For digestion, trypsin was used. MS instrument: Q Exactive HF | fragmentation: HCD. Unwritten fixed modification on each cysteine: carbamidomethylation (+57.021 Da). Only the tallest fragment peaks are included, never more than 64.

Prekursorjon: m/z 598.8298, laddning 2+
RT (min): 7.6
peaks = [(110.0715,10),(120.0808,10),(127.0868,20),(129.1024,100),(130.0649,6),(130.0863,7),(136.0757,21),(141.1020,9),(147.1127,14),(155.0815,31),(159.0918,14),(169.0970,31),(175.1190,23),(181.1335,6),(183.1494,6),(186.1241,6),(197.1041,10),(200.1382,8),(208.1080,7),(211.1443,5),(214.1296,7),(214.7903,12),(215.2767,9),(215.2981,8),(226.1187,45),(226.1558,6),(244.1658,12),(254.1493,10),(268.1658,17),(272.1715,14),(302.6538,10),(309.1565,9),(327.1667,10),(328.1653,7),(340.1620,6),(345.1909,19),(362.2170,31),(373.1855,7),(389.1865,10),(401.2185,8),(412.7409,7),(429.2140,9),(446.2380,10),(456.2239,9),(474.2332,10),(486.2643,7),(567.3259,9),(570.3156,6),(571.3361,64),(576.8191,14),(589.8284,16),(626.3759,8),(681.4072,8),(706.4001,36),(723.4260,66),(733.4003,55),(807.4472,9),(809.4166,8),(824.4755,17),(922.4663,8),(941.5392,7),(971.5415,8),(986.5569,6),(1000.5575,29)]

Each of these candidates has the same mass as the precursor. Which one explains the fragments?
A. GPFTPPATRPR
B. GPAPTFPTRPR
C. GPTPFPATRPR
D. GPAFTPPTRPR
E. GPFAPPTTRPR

Candidate D. Matches (b and y ions) = 4 for A, 7 for B, 5 for C, 13 for D and 7 for E.

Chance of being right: 99%
Ions assigned: 175.1190 y1, 272.1715 y2, 626.3759 y5, 723.4260 y6, 362.2170 y6++, 824.4755 y7, 412.7409 y7++, 971.5415 y8, 570.3156 y10++, 155.0815 b2, 226.1187 b3, 373.1855 b4, 474.2332 b5, 706.4001 y6-NH3, 807.4472 y7-NH3, 208.1080 b3-H2O, 456.2239 b5-H2O, 127.0868 a2, 345.1909 a4, 446.2380 a5, 589.8284 precursor-H2O++, 120.0808 imm F